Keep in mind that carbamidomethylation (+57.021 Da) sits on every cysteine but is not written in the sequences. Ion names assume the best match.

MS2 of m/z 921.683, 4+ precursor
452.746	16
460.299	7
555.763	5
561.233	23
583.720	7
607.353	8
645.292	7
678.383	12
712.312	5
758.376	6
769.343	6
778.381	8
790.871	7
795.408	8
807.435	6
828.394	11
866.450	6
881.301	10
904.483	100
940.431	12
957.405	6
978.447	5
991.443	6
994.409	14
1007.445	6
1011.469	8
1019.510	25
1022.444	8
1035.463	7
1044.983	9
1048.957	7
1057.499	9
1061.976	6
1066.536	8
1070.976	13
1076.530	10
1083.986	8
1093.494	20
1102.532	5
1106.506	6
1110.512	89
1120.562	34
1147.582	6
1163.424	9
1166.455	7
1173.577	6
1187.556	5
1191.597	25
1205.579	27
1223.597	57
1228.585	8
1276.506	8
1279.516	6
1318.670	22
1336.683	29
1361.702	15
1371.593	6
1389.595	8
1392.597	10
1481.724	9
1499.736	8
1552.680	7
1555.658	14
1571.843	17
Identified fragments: y5 (607.353), y6 +A (678.383), y7 +E (807.435), y8 +P (904.483), y8^2 (452.746), y9 +D (1019.510), y10 +T (1120.562), y11 +A (1191.597), y13 +GL (1361.702), y15 +PL (1571.843), y21^2 (1066.536), y25^2 (1318.670), b9 (795.408), b10 +A (866.450), b12 +E(+52.91)D (1163.424), b13 +L (1276.506), b14 +L (1389.595), y11-H2O (1173.577), b9-NH3 (778.381), b14-H2O (1371.593), parent^3 (1228.585), internal PGGSFD (561.233), internal PEAFAE (645.292)
Plausible peptides:
* VAGNGPLGEAEDLLYPGGSFDPLGLATDPEAFAELK + an iron(III) ion in place of three protons (+52.911 Da) (site open) (prob. 0.40)
Precursor neutral mass: 3682.703 Da

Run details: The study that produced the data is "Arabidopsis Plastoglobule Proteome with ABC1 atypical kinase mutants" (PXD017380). Source species: Arabidopsis thaliana. Sample conditions: strain: Col-0; time: 2.5 weeks growth; medium: soil, 16 hour photoperiod. Peptides were produced with trypsin as the protease. For these measurements the instrument was Q Exactive.